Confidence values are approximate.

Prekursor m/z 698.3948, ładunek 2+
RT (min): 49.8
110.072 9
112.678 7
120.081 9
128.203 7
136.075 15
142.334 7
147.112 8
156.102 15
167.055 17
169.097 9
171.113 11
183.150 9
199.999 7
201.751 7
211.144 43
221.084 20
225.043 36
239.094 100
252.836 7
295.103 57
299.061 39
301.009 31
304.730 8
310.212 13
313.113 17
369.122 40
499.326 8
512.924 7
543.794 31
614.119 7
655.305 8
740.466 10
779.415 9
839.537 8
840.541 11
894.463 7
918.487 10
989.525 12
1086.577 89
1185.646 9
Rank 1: LPVPALDDTVK[Lactyl]R (40%)
Measured neutral mass: 1394.775 Da
Matched peaks: 183.150 = a2+, 211.144 = b2+, 310.212 = b3+, 543.794 = y9++, 918.487 = y7+, 989.525 = y8+, 1086.577 = y9+, 1185.646 = y10+

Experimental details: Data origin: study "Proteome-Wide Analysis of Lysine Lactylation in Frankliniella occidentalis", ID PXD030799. This one is from Frankliniella sp. BIOUG14947-G11. Sample details: material: whole insect; extract: anti-lactyllysine immunoaffinity enrichment. enzyme=trypsin. These are HCD spectra acquired on Q Exactive HF.